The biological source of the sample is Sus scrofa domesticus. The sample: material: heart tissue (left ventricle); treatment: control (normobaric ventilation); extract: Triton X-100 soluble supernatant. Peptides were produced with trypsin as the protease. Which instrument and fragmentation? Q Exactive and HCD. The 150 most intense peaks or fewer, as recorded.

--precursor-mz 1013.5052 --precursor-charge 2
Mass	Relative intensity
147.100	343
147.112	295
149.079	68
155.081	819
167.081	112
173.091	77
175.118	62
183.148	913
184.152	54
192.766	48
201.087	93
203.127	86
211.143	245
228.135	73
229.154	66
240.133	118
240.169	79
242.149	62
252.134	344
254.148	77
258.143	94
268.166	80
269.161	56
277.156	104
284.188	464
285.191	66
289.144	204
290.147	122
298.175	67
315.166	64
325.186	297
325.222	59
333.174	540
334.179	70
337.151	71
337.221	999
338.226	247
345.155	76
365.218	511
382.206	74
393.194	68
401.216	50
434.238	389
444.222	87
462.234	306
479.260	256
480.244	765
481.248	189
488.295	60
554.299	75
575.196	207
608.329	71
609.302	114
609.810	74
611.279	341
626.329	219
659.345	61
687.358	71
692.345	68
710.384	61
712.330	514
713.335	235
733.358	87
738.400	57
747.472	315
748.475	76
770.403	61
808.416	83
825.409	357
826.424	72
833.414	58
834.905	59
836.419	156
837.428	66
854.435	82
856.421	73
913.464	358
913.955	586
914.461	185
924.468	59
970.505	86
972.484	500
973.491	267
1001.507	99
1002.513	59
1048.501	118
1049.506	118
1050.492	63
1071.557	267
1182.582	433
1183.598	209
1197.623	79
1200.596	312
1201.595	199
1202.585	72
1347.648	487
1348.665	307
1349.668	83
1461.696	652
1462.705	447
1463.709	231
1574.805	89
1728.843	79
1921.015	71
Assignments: 147.11 -> y1, 155.08 -> internal PG, 173.09 -> a2, 183.15 -> internal PI-28, 184.15 -> internal PI-28 iso1, 201.09 -> b2, 211.14 -> internal PI, 228.14 -> internal IN, 252.13 -> internal PGP, 258.14 -> y2-18, 268.17 -> internal GPI, 315.17 -> y3-18, 325.19 -> internal PIN, 333.17 -> y3, 334.18 -> y3 iso1, 337.15 -> b4-18, 365.22 -> internal PGPI, 382.21 -> internal GPIN, 462.23 -> y4-18, 479.26 -> internal PGPIN, 480.24 -> y4, 481.25 -> y4 iso1, 611.28 -> y5, 626.33 -> internal PGPINF, 712.33 -> y6, 713.34 -> y6 iso1, 825.41 -> y7, 826.42 -> b8, 836.42 -> y14^2+, 856.42 -> y15-17^2+, 913.46 -> y16^2+, 972.48 -> y8, 973.49 -> y8 iso1, 1071.56 -> y9, 1182.58 -> y10-18, 1200.60 -> y10, 1201.60 -> y10 iso1, 1347.65 -> y11, 1461.70 -> y12, 1462.71 -> y12 iso1, 1463.71 -> y12 iso2, 1574.81 -> y13, 1728.84 -> y15
Call: EAPGPINFT[Formyl]VFLTMFGEK (confidence 90%)
Theoretical neutral mass: 2024.9918 Da
Precursor mass error: +2.0 ppm
Bonds covered: 15 of 17
Residues whose order the peaks leave open: E1-A2, G16-E17